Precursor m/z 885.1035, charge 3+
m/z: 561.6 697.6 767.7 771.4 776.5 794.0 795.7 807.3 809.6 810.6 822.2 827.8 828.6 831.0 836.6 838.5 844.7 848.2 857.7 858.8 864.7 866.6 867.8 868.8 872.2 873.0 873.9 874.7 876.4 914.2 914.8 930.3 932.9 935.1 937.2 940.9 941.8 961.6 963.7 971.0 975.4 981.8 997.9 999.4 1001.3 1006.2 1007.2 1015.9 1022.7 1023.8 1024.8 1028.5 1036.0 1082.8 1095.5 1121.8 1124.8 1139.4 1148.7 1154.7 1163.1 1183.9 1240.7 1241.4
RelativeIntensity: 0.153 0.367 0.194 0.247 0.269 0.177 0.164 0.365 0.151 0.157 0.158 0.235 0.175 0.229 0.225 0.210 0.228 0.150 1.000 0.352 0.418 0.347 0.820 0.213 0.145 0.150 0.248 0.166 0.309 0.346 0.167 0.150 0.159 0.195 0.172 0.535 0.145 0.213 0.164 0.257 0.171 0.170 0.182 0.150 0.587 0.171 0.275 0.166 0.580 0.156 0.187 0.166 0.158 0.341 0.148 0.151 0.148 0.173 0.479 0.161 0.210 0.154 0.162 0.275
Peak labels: 561.6 -> y5 | 776.5 -> y7 +TN | 1022.7 -> y9 +DM | 1121.8 -> y10 +V | 807.3 -> y14^2 | 857.7 -> y15^2 +T | 914.2 -> y16^2 +L | 1006.2 -> y18^2 +AL | 827.8 -> b8 | 940.9 -> b9 +L | 1082.8 -> b20^2 | 1183.9 -> b22^2 +MA | 809.6 -> b8-H2O | 810.6 -> b8-NH3 | 1124.8 -> b11-H2O | 941.8 -> b9 M+1
Proposed peptide: DAQNTLALLTTFNEVDMTNAMALR
How sure: 90%
Could also be: none in contention
Modifications: none
Chemical formula: C112H185N31O39S2
Error: -0.0 ppm
Bond coverage: 10 of 23
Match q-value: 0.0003

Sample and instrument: The sample under study is from Selaginella moellendorffii. Recorded for this sample: run type: fraction series; material: green tissue; extract: native protein extract, size exclusion chromatography; fraction: SEC fraction 04. Proteolysis: trypsin. Note that the instrument was Orbitrap Fusion Lumos. Fragments were measured at unit resolution, so match them within 0.5 m/z.